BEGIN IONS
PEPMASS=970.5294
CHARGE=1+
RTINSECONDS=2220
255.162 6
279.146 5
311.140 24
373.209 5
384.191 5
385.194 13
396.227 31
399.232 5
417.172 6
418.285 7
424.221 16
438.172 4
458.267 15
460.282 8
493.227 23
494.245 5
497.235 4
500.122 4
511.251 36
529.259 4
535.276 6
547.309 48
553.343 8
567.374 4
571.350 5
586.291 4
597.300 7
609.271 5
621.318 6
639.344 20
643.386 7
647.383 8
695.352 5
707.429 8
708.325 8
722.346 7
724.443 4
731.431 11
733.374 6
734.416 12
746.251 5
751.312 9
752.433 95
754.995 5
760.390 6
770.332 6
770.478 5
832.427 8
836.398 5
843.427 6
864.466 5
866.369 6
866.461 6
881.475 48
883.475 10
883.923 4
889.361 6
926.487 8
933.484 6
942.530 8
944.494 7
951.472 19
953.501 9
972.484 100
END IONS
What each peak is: 311.140 is b3+, 396.227 is a4+, 424.221 is b4+, 458.267 is internal SKLE, 460.282 is y4+, 511.251 is b5+, 547.309 is y5+, 639.344 is b6+, 724.443 is a7+, 731.431 is y7+, 734.416 is b7-H2O+, 752.433 is b7+, 881.475 is b8+, 953.501 is p-NH3+
Peptide call: [Gln->pyro-Glu]-QQAISKLEA
Assignment confidence: 0.99
Lower-ranked matches: nothing close
Modifications: cyclisation to pyroglutamate on the N-terminus
Molecular formula: C42H71N11O15
Precursor error: +9.3 ppm
Share of listed intensity explained: 47%
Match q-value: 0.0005
From protein: Elongation factor 1-delta (EEF1D, P29692)
Species: Homo sapiens
Neutral mass: 969.522 Da
Stretches of unproven order: Q1-Q2

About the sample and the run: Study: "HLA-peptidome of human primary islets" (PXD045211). Sample: Homo sapiens. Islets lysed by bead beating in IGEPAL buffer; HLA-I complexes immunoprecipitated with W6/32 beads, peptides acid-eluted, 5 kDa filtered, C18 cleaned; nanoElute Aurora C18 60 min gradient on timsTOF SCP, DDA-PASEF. Sample details: material: pancreatic islets; clinical group: non-diabetic donor; treatment: none (untreated); extract: HLA class I-bound peptides (W6/32 immunoprecipitation). The experiment did not involve protease digestion of the sample. Instrument = timsTOF SCP.